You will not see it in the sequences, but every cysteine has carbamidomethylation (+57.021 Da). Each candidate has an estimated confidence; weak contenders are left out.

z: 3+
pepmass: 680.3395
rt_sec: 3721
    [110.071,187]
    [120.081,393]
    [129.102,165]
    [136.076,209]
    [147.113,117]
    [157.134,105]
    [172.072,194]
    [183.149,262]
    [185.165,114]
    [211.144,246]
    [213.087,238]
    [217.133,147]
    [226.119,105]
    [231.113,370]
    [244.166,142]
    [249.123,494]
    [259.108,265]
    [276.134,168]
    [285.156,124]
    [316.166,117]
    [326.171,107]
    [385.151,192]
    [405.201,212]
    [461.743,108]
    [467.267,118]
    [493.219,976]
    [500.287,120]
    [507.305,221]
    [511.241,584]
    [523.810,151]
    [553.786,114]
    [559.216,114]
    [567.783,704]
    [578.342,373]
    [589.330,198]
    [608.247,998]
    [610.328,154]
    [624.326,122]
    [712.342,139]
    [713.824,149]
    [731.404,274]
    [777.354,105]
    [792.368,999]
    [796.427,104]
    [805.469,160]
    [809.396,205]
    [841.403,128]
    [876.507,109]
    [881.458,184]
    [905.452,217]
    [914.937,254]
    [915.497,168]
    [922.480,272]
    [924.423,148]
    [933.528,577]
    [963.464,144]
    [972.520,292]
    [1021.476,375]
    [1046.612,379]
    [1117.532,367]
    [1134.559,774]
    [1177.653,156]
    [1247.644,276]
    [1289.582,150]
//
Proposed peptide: LPFAALHGDPDILADGCTR
Match probability: 99%
Modifications: only the fixed ones
Calculated mass: 2037.9942 Da
Precursor error: +1.2 ppm
Neutral mass: 2037.997 Da
Fragment annotation: 792.368 y7+, 608.247 y5+, 493.219 y4+, 1134.559 b11+, 567.783 b11++, 120.081 immonium F, 1117.532 y10+, 1247.644 b12+, 922.480 b9+, 183.149 a2+, 914.937 y17++, 211.144 b2+, 213.087 int(DP), 905.452 y8+, 110.071 immonium H, 1289.582 y12+, 713.824 y13++, 963.464 y18++, 841.403 y16++, 624.326 b12++, 500.287 b5+, 316.166 int(PFA), 461.743 b9++, 326.171 int(PDI)

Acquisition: The study's record names Sulfurospirillum multivorans and Sulfurospirillum cavolei NBRC 109482. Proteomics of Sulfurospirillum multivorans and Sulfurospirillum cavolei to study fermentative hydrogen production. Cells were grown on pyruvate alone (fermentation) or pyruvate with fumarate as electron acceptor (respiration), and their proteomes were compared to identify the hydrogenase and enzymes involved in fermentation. The sample: material: cells; extract: crude extract, short SDS gel cleanup. Protein digestion was performed with trypsin. The peptide ions were fragmented by HCD; the mass spectrometer was Orbitrap Fusion.